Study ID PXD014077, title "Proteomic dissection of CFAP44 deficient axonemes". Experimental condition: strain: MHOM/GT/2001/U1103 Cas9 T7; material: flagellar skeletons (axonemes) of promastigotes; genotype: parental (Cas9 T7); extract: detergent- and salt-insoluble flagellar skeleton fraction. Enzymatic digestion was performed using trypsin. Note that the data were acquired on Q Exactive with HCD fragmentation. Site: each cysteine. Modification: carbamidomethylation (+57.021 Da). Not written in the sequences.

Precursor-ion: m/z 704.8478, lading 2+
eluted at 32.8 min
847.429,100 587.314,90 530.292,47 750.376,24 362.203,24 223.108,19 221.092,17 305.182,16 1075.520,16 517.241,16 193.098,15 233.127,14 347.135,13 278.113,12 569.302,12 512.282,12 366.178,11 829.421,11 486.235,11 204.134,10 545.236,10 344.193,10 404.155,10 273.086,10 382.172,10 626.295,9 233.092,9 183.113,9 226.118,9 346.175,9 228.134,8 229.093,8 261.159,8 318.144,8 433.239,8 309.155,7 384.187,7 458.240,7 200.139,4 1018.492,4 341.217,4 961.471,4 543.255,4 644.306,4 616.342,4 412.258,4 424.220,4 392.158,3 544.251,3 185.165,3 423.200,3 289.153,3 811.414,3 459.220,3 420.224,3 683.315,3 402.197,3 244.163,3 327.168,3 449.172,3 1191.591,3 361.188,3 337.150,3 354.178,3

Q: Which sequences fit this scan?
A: LGYGGNPYGPAGTGK
Conf.: high, 99%
Other possibilities: none in contention

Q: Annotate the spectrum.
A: y2 at 204.134 | y3 at 305.182 | y4 at 362.203 | y5 at 433.239 | y6 at 530.292 | y7 at 587.314 | y8 at 750.376 | y9 at 847.429 | y9^2 at 424.220 | y10 at 961.471 | y11 at 1018.492 | y12 at 1075.520 | y4-18 at 344.193 | y6-18 at 512.282 | y7-18 at 569.302 | y9-18 at 829.421 | b6-18 at 544.251 | b6-17 at 545.236 | int. GY-28 at 193.098 | int. GY at 221.092 | int. GPA at 226.118 | int. GGN at 229.093 | int. GYG at 278.113 | int. PYG at 318.144 | int. PAGT at 327.168 | int. PAGTG at 384.187 | int. YGGN at 392.158 | int. PYGPA at 486.235 | int. PYGPAG at 543.255